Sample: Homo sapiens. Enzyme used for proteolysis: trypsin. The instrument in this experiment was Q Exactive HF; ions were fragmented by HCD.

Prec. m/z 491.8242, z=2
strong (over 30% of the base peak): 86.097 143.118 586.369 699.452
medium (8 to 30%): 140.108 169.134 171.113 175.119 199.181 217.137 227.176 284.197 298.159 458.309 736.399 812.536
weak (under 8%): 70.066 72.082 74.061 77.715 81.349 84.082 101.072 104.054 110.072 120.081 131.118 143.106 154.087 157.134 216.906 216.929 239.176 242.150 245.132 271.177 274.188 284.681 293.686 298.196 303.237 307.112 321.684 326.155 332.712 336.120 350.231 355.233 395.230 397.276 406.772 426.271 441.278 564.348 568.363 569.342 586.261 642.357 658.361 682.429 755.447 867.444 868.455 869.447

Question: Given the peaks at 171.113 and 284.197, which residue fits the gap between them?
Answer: Observed difference: 113.084. Matching residue: leucine or isoleucine (L/I). Residue mass: 113.084.

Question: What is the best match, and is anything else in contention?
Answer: GLLLQK[+56.0262]VR - probable

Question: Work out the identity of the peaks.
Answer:
Imm-L/I: 86.097
y4: 586.369
y5: 699.452
a2: 143.118
b3: 284.197
y6: 812.536
b2: 171.113
int LL-CO: 199.181
y3: 458.309
y1: 175.119
int LL: 227.176
y2: 274.188
Imm-V: 72.082
y5²⁺: 350.231
y4-NH3: 569.342
Imm-Q: 101.072
y4²⁺: 293.686
int LQK[+56.0262]: 426.271
y5-NH3: 682.429
y6²⁺: 406.772
b6²⁺: 355.233
int LQ: 242.150

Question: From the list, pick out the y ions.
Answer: y1, y2, y3, y4, y5 and y6.